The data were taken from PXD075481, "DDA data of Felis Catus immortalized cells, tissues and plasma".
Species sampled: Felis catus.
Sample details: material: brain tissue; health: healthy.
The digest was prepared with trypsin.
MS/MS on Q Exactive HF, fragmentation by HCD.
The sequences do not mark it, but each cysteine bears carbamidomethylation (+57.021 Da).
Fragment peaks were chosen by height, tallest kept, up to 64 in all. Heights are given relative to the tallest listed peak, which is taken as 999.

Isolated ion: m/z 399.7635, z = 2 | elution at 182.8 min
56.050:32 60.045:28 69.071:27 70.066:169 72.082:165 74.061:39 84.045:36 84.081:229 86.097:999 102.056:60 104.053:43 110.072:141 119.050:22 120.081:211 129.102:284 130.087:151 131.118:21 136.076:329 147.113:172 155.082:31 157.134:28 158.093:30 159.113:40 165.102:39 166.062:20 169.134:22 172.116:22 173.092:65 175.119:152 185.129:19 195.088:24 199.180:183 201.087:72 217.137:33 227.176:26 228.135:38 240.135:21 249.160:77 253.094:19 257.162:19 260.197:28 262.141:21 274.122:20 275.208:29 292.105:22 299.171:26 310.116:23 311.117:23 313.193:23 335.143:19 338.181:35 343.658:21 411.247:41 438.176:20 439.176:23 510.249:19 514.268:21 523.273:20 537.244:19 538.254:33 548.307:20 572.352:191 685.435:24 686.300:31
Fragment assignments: {"175.119": "y1 +R", "572.352": "y6", "685.435": "y7 +L", "227.176": "b2 +LL", "158.093": "y1-NH3", "257.162": "y2-NH3", "199.180": "a2", "228.135": "LGG internal", "299.171": "GGLA internal", "72.082": "immonium V", "86.097": "immonium L/I"}
Proposed peptide: LLGGLAVR (prob. 0.90)
PTMs: none; Chemical formula: C36H67N11O9; Monoisotopic mass: 797.5123 Da; Error: +0.2 ppm; Explained intensity: 38%; Protein match: Small ribosomal subunit protein uS3 (RPS3, A0ABI7ZXA7); Protein's organism: Felis catus; Neutral mass: 797.512 Da